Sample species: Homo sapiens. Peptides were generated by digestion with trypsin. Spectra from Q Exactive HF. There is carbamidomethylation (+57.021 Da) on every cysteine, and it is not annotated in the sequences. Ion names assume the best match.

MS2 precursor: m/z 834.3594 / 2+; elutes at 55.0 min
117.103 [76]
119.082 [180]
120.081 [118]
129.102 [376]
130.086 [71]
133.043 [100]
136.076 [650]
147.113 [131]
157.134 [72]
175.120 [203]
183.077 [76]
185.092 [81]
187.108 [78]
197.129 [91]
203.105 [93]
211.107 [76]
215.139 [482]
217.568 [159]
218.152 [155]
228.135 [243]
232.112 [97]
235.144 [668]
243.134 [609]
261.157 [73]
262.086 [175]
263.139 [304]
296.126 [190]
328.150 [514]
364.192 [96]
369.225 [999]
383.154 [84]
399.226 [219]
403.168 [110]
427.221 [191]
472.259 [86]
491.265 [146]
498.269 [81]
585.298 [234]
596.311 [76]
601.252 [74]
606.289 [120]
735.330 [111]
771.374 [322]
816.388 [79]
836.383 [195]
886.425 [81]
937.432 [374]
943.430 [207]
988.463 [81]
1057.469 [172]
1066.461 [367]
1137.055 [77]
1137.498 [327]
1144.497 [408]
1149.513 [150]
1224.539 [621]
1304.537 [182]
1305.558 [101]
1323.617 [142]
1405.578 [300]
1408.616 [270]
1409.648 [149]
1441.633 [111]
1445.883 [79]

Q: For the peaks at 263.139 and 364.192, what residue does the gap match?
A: A difference of 101.053 is observed; it matches threonine (T), residue mass 101.048.

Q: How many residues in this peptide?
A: Length: 14 residues.

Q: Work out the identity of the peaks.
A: 175.120: y1 +R; 369.225: y3 +PP; 498.269: y4 +E; 585.298: y5 +S; 771.374: y6 +W; 943.430: y8 +GD; 1057.469: y9 +N; 1144.497: y10 +S; 1304.537: y11 +C; 1405.578: y12 +T; 263.139: b2 +YV; 364.192: b3 +T; 235.144: a2; 133.043: C(cam) immonium; 136.076: Y immonium

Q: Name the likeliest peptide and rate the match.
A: YVTCSNGDWSEPPR
Conf.: 0.99
Other candidates: none close

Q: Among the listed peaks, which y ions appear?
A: y1, y3, y4, y5, y6, y8, y9, y10, y11 and y12.

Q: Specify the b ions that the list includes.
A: b2 and b3.